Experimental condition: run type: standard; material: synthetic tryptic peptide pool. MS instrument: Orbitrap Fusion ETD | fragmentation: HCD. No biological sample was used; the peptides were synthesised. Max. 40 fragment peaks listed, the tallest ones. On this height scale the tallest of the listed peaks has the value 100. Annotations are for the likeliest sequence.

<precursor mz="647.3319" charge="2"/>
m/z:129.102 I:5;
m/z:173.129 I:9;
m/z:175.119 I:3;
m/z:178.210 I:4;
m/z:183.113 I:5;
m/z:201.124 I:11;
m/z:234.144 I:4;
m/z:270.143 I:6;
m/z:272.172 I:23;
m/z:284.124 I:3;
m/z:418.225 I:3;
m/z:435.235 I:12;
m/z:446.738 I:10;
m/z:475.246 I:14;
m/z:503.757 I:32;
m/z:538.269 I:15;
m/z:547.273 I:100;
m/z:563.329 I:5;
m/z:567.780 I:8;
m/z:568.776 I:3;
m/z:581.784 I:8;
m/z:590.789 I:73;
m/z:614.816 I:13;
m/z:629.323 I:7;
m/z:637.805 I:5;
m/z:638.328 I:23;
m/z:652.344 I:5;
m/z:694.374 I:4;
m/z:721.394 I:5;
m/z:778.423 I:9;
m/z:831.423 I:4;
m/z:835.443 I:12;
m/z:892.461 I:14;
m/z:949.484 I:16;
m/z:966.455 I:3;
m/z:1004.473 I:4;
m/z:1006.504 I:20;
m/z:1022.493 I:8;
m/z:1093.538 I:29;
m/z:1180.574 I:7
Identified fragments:
| m/z | ion |
|---|---|
| 175.119 | y1+ +R |
| 272.172 | y2+ +P |
| 435.235 | y3+ +Y |
| 563.329 | y4+ +K |
| 721.394 | y6+ +GT |
| 778.423 | y7+ +G |
| 835.443 | y8+ +G |
| 418.225 | y8++ |
| 892.461 | y9+ +G |
| 446.738 | y9++ |
| 949.484 | y10+ +G |
| 475.246 | y10++ |
| 1006.504 | y11+ +G |
| 503.757 | y11++ |
| 1093.538 | y12+ +S |
| 547.273 | y12++ |
| 1180.574 | y13+ +S |
| 590.789 | y13++ |
| 201.124 | b2+ +LS |
| 1022.493 | b12+ |
| 538.269 | y12-H2O++ |
| 581.784 | y13-H2O++ |
| 183.113 | b2-H2O+ |
| 270.143 | b3-H2O+ |
| 1004.473 | b12-H2O+ |
| 173.129 | a2+ |
| 638.328 | precursor-H2O++ |
Top hit: LSSGGGGGGTKYPR, probability 99%
Modifications: none; Mass error: +1.5 ppm; Matched intensity: 87%; Neutral mass: 1292.649 Da